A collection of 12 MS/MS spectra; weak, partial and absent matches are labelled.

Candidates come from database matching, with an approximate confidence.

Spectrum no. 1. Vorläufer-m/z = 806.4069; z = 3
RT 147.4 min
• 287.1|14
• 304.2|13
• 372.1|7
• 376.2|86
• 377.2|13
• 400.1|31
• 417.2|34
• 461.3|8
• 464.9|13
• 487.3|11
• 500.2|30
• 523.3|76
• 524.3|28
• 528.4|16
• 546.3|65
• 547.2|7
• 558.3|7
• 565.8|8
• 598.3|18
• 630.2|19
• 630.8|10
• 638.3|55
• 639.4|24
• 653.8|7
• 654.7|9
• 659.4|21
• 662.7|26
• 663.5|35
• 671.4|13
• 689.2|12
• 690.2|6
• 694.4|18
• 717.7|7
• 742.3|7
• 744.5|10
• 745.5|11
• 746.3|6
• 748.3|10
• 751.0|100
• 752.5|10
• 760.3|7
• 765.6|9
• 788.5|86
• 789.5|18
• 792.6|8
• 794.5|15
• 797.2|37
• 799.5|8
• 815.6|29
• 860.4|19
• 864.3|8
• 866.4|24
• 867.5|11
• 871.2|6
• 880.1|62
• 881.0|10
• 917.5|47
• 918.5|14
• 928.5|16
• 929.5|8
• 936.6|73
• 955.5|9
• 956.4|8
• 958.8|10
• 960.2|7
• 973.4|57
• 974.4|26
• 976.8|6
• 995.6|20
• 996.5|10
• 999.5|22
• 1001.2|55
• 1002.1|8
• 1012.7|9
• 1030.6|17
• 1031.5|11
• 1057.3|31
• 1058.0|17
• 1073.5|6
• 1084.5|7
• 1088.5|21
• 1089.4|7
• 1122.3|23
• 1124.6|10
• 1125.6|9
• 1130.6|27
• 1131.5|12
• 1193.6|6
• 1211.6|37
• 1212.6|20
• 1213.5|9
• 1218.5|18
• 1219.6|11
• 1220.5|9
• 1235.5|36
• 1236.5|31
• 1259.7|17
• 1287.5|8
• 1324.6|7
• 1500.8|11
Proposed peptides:
- (tmt)-EQALQEAMEQLEQ(deam)LELER: 0.99
Theoretical neutral mass: 2416.1995 Da
Intensity explained: 44%
Bond coverage: 16 of 17
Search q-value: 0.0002
Measured neutral mass: 2416.199 Da
Peak annotations: 304.2 (y2); 417.2 (y3); 546.3 (y4); 659.4 (y5); 788.5 (y6); 917.5 (y7); 1030.6 (y8); 1287.5 (y10); 745.5 (y12++); 487.3 (b2); 558.3 (b3); 671.4 (b4); 799.5 (b5); 928.5 (b6); 999.5 (b7); 1130.6 (b8); 1259.7 (b9); 630.2 (b9++); 694.4 (b10++); 1500.8 (b11); 751.0 (b11++); 815.6 (b12++); 880.1 (b13++); 936.6 (b14++); 1001.2 (b15++); 1057.3 (b16++); 1122.3 (b17++); 871.2 (b13-H2O++); 547.2 (y4 isotope); 789.5 (y6 isotope); 918.5 (y7 isotope); 929.5 (b6 isotope); 1031.5 (y8 isotope); 1131.5 (b8 isotope)

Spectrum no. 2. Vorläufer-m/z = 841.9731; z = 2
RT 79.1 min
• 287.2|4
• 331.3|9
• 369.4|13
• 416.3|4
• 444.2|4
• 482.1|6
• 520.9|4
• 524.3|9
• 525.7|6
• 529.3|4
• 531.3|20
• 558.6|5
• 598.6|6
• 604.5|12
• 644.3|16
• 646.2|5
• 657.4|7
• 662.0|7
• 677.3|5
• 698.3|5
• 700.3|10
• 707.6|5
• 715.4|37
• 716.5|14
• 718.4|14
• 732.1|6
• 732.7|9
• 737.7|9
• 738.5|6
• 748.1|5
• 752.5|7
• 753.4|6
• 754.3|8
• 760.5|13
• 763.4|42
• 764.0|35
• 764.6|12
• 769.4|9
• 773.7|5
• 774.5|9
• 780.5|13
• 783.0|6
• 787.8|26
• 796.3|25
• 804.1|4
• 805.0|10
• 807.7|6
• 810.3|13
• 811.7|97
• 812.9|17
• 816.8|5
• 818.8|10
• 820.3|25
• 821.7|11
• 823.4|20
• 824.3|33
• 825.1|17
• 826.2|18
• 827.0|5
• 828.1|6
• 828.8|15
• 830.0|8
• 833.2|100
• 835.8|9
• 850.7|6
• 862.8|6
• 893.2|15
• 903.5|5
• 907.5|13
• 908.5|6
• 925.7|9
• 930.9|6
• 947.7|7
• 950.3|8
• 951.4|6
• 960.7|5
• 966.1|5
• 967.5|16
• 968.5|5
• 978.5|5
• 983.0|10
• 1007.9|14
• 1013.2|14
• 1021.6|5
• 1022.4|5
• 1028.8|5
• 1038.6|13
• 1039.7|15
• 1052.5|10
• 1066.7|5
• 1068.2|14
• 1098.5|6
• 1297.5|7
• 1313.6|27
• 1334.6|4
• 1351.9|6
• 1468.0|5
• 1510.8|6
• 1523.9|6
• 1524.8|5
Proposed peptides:
- (tmt)-TLSIAPGQC(cam)RPPR picked at isotope +1: 0.99
Theoretical neutral mass: 1680.9296 Da
Intensity explained: 22%
Bond coverage: 6 of 12
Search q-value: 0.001
Measured neutral mass: 1681.932 Da (M+1 peak)
Peak annotations: 967.5 (y8); 1038.6 (y9); 331.3 (b1); 444.2 (b2); 531.3 (b3); 644.3 (b4); 715.4 (b5); 1313.6 (b10); 1334.6 (y12-NH3); 416.3 (a2); 833.2 (prec-NH3++); 716.5 (b5 isotope); 968.5 (y8 isotope)

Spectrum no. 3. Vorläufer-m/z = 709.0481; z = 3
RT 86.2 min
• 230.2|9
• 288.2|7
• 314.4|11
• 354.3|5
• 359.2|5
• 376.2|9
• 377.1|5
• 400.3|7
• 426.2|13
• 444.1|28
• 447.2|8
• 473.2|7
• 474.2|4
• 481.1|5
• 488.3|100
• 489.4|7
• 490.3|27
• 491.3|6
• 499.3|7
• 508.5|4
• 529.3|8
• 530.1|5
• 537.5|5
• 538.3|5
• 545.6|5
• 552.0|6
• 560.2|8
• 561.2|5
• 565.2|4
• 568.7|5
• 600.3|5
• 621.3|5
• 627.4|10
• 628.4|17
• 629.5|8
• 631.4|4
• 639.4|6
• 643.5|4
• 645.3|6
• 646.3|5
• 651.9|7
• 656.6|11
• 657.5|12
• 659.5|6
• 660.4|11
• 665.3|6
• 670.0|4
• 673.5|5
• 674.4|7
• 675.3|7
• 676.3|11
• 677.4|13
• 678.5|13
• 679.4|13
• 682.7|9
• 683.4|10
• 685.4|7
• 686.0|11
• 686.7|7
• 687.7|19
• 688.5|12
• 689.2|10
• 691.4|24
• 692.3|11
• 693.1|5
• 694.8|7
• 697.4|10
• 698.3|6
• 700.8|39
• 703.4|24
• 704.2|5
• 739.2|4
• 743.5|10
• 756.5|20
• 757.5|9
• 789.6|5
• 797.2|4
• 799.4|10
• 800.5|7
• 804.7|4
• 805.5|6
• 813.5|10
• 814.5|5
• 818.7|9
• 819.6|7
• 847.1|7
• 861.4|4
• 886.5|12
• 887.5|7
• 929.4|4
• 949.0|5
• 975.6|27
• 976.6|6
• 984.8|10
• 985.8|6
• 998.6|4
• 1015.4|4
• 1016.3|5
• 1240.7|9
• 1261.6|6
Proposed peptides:
- (tmt)-AVEVQGPSLESGDH(cam)GK(tmt): 0.50
Measured neutral mass: 2124.122 Da
Peak annotations: 376.2 (y1); 627.4 (y3); 314.4 (y3++); 799.4 (y5); 886.5 (y6); 444.1 (y6++); 1015.4 (y7); 685.4 (y11++); 529.3 (b3); 628.4 (b4); 756.5 (b5); 813.5 (b6); 847.1 (b14++); 490.3 (b8-H2O++); 683.4 (b12-H2O++); 703.4 (prec-H2O+++); 629.5 (b4 isotope); 757.5 (b5 isotope); 800.5 (y5 isotope); 814.5 (b6 isotope); 887.5 (y6 isotope)

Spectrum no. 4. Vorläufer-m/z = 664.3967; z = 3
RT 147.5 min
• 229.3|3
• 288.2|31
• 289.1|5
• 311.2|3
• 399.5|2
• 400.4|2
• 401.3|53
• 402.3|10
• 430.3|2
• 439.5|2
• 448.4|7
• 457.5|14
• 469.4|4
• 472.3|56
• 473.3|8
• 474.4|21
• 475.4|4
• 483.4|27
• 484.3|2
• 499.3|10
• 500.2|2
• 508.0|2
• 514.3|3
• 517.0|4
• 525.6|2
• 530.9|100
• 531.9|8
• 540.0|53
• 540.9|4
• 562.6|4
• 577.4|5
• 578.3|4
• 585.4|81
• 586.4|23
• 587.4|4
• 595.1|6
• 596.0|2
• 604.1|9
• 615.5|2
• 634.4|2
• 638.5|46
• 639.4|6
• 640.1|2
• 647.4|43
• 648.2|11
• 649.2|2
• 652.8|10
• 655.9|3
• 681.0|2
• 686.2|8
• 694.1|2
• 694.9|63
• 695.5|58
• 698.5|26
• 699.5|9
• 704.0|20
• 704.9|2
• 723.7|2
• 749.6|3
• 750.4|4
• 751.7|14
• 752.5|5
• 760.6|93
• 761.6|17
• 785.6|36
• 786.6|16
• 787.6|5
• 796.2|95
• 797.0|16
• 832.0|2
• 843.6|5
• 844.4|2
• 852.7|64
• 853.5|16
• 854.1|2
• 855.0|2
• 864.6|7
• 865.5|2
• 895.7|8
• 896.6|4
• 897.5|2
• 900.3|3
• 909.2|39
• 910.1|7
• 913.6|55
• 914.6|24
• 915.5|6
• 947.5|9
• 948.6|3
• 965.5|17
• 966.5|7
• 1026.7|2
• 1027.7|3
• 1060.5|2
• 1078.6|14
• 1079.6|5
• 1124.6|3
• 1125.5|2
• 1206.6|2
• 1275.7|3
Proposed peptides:
- (tmt)-AVVYSN(deam)TIQSIIAIIR: 0.90
Theoretical neutral mass: 1990.1666 Da
Intensity explained: 78%
Bond coverage: 12 of 15
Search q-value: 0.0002
Measured neutral mass: 1990.168 Da
Peak annotations: 288.2 (y2); 401.3 (y3); 472.3 (y4); 585.4 (y5); 698.5 (y6); 785.6 (y7); 913.6 (y8); 457.5 (y8++); 1026.7 (y9); 499.3 (b3); 749.6 (b5); 864.6 (b6); 965.5 (b7); 483.4 (b7++); 1078.6 (b8); 540.0 (b8++); 604.1 (b9++); 647.4 (b10++); 704.0 (b11++); 760.6 (b12++); 796.2 (b13++); 852.7 (b14++); 909.2 (b15++); 947.5 (b7-H2O); 530.9 (b8-H2O++); 1275.7 (b10-H2O); 638.5 (b10-H2O++); 694.9 (b11-H2O++); 751.7 (b12-H2O++); 402.3 (y3 isotope); 473.3 (y4 isotope); 500.2 (b3 isotope); 586.4 (y5 isotope); 699.5 (y6 isotope); 786.6 (y7 isotope); 865.5 (b6 isotope); 914.6 (y8 isotope); 966.5 (b7 isotope); 1079.6 (b8 isotope)

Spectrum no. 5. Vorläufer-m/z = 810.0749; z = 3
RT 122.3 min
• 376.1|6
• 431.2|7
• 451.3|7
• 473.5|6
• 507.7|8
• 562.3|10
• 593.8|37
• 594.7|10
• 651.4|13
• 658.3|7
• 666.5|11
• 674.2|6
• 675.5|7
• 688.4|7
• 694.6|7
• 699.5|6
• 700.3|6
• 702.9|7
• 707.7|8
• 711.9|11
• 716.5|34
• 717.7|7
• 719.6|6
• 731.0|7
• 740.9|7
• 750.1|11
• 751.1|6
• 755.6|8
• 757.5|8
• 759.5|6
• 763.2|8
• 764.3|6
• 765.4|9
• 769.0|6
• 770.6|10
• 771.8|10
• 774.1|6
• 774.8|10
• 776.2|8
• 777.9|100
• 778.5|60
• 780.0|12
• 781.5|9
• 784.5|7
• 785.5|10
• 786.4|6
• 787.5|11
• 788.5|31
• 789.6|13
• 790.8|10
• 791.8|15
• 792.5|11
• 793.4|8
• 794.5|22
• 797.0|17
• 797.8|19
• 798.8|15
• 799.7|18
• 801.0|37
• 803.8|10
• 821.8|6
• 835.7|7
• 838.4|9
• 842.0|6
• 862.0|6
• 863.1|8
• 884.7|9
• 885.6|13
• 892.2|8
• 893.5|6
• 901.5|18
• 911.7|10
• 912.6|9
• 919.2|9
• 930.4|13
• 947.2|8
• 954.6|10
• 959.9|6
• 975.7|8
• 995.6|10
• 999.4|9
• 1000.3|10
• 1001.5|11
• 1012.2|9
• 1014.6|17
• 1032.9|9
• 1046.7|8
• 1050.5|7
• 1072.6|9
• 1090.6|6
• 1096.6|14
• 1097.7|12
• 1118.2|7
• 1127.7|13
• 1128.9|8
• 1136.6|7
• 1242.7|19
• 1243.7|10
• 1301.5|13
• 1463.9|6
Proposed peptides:
- (tmt)-C(cam)SPTLLLLN(deam)GQAAC(cam)HMAQGR: 0.99
Theoretical neutral mass: 2427.2024 Da
Intensity explained: 22%
Bond coverage: 10 of 19
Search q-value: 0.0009
Measured neutral mass: 2427.203 Da
Peak annotations: 431.2 (y4); 562.3 (y5); 930.4 (y8); 1001.5 (y9); 593.8 (y11++); 1301.5 (y12); 707.7 (y13++); 788.5 (b5); 901.5 (b6); 1014.6 (b7); 1242.7 (b9); 750.1 (b12++); 785.5 (b13++); 999.4 (b16++); 651.4 (y12++ or y18+++); 1127.7 (b8 or b19++); 789.6 (b5 isotope); 1243.7 (b9 isotope)

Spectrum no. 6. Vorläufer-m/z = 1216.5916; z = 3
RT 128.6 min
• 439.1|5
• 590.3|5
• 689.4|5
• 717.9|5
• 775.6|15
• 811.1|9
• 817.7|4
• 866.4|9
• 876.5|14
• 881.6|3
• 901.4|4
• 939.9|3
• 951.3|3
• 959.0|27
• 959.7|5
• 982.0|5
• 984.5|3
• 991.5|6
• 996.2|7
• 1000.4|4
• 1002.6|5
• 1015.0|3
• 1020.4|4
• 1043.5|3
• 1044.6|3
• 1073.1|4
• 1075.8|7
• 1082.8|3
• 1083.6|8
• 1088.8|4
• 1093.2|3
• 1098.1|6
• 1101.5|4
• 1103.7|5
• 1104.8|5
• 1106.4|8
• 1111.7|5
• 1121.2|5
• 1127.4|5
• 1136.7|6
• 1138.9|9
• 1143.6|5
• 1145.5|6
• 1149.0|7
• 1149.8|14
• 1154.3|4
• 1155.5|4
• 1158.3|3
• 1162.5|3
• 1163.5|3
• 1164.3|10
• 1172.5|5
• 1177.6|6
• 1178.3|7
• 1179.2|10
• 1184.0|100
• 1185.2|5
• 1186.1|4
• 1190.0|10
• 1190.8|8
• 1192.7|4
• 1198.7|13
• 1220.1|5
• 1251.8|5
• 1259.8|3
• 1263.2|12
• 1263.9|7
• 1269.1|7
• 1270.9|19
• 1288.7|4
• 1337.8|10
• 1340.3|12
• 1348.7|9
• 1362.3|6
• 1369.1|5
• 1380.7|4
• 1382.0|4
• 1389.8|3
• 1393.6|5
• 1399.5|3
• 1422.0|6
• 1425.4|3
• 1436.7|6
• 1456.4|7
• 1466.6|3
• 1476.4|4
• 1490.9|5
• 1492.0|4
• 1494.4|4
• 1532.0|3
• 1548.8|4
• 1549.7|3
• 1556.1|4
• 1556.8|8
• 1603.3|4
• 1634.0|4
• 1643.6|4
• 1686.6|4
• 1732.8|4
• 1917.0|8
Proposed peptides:
- (tmt)-AFAAVPTSHPPEDAPAQPPTPGPAAS(ph)PEQLSFR: 0.90
Theoretical neutral mass: 3646.7660 Da
Intensity explained: 34%
Bond coverage: 9 of 32
Measured neutral mass: 3646.753 Da
Peak annotations: 876.5 (y7); 1043.5 (y8); 1436.7 (y13); 866.4 (y16++); 1269.1 (y24++); 590.3 (b4); 689.4 (b5); 1111.7 (b9); 775.6 (b13++); 811.1 (b14++); 1917.0 (b17); 959.0 (b17++); 881.6 (y17-H3PO4++); 1220.1 (y24-H3PO4++); 1337.8 (y25++ or b26-H3PO4++); 1184.0 (prec-H3PO4+++)

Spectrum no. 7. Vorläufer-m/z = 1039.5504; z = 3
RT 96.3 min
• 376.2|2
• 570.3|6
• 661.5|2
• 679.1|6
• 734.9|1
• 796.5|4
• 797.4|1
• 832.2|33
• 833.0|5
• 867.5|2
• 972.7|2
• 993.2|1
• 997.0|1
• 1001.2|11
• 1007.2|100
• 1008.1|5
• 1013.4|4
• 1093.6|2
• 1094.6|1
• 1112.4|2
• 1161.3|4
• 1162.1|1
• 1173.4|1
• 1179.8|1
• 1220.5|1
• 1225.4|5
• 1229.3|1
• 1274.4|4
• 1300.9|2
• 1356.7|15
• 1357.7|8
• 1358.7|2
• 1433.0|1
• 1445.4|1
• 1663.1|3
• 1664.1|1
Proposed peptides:
- (tmt)-AASSDQLRDNS(ph)PPPAFK(tmt)PEPPK(tmt): 0.90
Theoretical neutral mass: 3115.6312 Da
Intensity explained: 76%
Bond coverage: 4 of 21
Measured neutral mass: 3115.629 Da
Peak annotations: 570.3 (y3); 796.5 (y5); 1663.1 (y11); 832.2 (y11++); 661.5 (b5); 1356.7 (b11-H3PO4); 679.1 (b11-H3PO4++); 1225.4 (b19-H3PO4++); 1007.2 (prec-H3PO4+++); 797.4 (y5 isotope); 1357.7 (b11-H3PO4 isotope); 1664.1 (y11 isotope)

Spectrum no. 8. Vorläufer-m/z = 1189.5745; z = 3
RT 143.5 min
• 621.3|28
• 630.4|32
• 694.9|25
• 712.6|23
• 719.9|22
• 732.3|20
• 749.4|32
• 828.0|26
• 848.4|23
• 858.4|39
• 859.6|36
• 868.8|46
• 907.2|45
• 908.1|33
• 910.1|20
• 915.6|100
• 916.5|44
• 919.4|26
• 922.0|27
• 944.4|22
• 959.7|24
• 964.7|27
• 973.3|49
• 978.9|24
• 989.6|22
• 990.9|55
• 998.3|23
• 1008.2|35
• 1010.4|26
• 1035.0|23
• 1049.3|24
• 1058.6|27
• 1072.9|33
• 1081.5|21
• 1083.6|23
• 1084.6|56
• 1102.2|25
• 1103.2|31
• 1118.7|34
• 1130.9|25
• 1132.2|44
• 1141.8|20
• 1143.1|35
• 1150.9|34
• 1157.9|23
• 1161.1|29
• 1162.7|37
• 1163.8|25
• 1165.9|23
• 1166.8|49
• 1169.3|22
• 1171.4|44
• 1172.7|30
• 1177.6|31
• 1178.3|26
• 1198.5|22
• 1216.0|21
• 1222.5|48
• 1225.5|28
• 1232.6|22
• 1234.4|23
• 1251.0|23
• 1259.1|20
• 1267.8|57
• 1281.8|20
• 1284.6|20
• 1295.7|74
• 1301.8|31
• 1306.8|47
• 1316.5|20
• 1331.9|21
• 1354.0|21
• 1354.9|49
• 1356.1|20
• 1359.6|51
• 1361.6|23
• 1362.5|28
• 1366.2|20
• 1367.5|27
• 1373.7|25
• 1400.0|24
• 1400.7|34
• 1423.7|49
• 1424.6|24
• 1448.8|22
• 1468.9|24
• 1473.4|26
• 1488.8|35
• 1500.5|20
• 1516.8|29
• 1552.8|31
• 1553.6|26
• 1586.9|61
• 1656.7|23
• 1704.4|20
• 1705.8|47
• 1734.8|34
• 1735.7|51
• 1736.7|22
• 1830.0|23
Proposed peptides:
- (tmt)-YRGDQ(deam)DATMSILDISMMTGFAPDTDDLK(tmt): 0.45
Measured neutral mass: 3565.702 Da
Peak annotations: 1216.0 (y20++); 1301.8 (y22++); 1359.6 (y23++); 1423.7 (y24++); 1130.9 (b18++); 1316.5 (b22++); 1232.6 (b20++ or y9-H2O)

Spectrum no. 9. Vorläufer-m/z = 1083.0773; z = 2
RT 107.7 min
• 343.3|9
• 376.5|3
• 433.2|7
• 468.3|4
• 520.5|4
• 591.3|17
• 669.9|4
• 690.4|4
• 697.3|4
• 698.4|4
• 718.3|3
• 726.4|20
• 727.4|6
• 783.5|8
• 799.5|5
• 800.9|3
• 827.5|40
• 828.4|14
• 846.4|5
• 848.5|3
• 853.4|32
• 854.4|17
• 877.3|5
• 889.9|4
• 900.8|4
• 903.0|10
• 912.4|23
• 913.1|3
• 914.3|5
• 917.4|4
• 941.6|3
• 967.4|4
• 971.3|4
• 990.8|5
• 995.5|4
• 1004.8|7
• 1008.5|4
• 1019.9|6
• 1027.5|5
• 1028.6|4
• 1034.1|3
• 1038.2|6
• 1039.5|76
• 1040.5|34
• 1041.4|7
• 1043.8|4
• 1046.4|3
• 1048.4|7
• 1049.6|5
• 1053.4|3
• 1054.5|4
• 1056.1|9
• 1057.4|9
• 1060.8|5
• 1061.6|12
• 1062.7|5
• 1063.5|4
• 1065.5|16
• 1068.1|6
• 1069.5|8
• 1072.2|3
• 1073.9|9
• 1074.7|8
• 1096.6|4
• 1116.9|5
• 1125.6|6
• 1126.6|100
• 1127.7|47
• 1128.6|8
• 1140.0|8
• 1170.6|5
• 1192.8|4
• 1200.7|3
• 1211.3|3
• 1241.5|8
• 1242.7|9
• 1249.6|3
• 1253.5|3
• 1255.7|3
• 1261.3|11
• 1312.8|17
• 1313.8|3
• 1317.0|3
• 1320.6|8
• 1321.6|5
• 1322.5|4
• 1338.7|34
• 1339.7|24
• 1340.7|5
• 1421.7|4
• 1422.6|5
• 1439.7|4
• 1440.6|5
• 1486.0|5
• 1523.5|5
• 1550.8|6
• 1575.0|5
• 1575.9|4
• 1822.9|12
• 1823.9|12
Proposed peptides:
- (tmt)-LPSAQTPN(deam)GTDYVASGK(tmt): 0.99
Theoretical neutral mass: 2164.1418 Da
Intensity explained: 66%
Bond coverage: 11 of 16
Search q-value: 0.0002
Measured neutral mass: 2164.140 Da
Peak annotations: 433.2 (y2); 520.5 (y3); 591.3 (y4); 690.4 (y5); 853.4 (y6); 1069.5 (y8); 1126.6 (y9); 1241.5 (y10); 1338.7 (y11); 669.9 (y11++); 1439.7 (y12); 1822.9 (y16); 912.4 (y16++); 343.3 (b1); 726.4 (b5); 827.5 (b6); 1039.5 (b8); 1096.6 (b9); 1312.8 (b11); 1320.6 (y11-H2O); 1421.7 (y12-H2O); 1422.6 (y12-NH3); 1550.8 (y13-NH3); 903.0 (y16-H2O++); 799.5 (a6); 1073.9 (prec-H2O++); 727.4 (b5 isotope); 828.4 (b6 isotope); 854.4 (y6 isotope); 1040.5 (b8 isotope); 1127.7 (y9 isotope); 1313.8 (b11 isotope); 1321.6 (y11-H2O isotope); 1339.7 (y11 isotope); 1823.9 (y16 isotope)

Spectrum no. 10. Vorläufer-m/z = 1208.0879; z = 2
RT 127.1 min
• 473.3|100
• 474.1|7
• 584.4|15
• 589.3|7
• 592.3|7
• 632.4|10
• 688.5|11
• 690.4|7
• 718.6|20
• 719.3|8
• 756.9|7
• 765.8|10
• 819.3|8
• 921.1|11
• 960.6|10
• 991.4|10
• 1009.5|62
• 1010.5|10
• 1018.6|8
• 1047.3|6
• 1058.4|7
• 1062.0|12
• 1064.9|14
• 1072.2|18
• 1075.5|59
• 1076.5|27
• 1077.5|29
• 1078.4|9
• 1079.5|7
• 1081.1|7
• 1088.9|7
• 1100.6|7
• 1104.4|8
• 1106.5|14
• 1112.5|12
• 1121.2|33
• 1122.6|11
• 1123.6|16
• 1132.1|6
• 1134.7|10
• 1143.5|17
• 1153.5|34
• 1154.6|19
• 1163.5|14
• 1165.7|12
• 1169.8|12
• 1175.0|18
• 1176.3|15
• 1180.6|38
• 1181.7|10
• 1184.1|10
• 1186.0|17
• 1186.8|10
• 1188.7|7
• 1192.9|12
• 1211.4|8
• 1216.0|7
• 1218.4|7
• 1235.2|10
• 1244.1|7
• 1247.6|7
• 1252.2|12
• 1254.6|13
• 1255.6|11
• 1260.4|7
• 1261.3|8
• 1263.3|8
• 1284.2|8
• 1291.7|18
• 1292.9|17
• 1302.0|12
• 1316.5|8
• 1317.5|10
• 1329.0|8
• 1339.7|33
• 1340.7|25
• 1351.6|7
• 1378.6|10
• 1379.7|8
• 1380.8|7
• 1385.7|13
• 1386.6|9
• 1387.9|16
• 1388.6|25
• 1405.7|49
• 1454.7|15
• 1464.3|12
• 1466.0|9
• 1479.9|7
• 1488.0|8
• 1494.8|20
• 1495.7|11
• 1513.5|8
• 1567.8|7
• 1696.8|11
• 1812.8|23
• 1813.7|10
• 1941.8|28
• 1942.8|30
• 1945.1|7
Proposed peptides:
- (tmt)-TEEEELDESNPFYEPK(tmt) picked at isotope +1: 0.99
Theoretical neutral mass: 2413.1579 Da
Intensity explained: 40%
Bond coverage: 9 of 15
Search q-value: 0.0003
Measured neutral mass: 2414.161 Da (M+1 peak)
Peak annotations: 473.3 (y2); 1009.5 (y6); 1123.6 (y7); 1339.7 (y9); 1454.7 (y10); 1567.8 (y11); 1696.8 (y12); 589.3 (b3); 960.6 (b6); 1075.5 (b7); 1291.7 (b9); 1405.7 (b10); 1812.8 (b13); 1941.8 (b14); 584.4 (y3-H2O); 1388.6 (b10-NH3); 690.4 (a4); 819.3 (a5); 1010.5 (y6 isotope); 1076.5 (b7 isotope); 1340.7 (y9 isotope); 1813.7 (b13 isotope); 1942.8 (b14 isotope)

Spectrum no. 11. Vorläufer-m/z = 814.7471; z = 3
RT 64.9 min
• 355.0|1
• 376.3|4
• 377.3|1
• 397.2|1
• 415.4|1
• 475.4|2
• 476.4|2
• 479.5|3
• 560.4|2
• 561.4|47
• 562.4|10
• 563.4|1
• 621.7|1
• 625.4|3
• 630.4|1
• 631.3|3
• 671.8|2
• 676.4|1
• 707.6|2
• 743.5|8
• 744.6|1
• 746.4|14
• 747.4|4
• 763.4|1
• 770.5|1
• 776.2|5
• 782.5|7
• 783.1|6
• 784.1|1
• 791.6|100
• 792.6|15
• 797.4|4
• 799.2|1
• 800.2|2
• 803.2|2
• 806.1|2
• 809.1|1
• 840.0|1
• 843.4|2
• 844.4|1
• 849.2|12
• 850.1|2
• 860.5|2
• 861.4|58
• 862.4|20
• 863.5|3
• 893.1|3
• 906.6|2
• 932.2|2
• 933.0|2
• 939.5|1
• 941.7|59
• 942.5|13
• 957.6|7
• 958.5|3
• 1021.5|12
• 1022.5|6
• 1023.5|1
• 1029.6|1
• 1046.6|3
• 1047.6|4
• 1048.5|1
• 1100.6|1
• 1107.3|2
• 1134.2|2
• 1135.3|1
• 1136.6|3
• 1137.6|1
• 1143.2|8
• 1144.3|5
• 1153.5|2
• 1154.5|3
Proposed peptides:
- (tmt)-GSQEDDPAATQRPPSN(deam)GGAK(tmt): 0.98
Theoretical neutral mass: 2441.2188 Da
Intensity explained: 66%
Bond coverage: 6 of 19
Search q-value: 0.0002
Measured neutral mass: 2441.219 Da
Peak annotations: 376.3 (y1); 561.4 (y4); 957.6 (y8); 479.5 (y8++); 791.6 (y14++); 849.2 (y15++); 906.6 (y16++); 631.3 (b4); 746.4 (b5); 861.4 (b6); 941.7 (b16++); 377.3 (y1 isotope); 562.4 (y4 isotope); 747.4 (b5 isotope); 862.4 (b6 isotope)

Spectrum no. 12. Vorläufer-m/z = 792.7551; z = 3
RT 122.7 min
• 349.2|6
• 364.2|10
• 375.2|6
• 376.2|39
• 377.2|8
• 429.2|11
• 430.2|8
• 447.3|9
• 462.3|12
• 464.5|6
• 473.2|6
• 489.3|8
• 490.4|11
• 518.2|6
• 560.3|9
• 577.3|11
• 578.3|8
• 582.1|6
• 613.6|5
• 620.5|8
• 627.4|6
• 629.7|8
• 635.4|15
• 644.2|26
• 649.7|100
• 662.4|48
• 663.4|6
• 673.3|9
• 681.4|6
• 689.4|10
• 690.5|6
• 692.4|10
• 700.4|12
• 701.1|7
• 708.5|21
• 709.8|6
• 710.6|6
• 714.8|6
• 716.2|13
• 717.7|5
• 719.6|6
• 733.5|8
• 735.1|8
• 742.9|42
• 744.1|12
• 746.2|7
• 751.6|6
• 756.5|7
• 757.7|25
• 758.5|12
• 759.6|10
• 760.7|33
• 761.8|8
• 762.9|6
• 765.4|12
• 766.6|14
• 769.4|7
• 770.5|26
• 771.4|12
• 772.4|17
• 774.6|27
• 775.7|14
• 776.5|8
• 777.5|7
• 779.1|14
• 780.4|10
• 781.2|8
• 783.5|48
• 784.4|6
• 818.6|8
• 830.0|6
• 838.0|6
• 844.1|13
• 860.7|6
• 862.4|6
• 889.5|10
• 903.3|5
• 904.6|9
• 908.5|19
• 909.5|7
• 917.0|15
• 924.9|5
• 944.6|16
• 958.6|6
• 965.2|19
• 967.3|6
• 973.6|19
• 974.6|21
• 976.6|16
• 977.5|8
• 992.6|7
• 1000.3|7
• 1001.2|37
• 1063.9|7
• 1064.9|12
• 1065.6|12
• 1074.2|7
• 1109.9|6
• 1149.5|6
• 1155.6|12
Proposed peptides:
- (tmt)-DLEGQTFEHLSAEELAK(tmt) picked at isotope +1: 0.99
Theoretical neutral mass: 2374.2422 Da
Intensity explained: 25%
Bond coverage: 9 of 16
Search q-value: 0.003
Measured neutral mass: 2375.243 Da (M+1 peak)
Peak annotations: 376.2 (y1); 447.3 (y2); 560.3 (y3); 689.4 (y4); 818.6 (y5); 889.5 (y6); 976.6 (y7); 772.4 (b5); 1149.5 (b8); 700.4 (b10++); 844.1 (b13++); 908.5 (b14++); 965.2 (b15++); 429.2 (y2-H2O); 958.6 (y7-H2O); 742.9 (y11-H2O++); 770.5 (b12-H2O++); 644.2 (b9++ or b4); 377.2 (y1 isotope); 977.5 (y7 isotope)

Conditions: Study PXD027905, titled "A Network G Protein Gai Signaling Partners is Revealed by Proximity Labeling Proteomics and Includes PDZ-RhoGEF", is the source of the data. The analysed material came from Homo sapiens. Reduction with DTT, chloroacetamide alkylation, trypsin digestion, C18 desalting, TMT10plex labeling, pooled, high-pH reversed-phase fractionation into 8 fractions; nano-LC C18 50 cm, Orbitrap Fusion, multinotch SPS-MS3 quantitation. The digesting enzyme was trypsin. Instrument: Orbitrap Fusion, CID. Fragment tolerance: 0.5 m/z.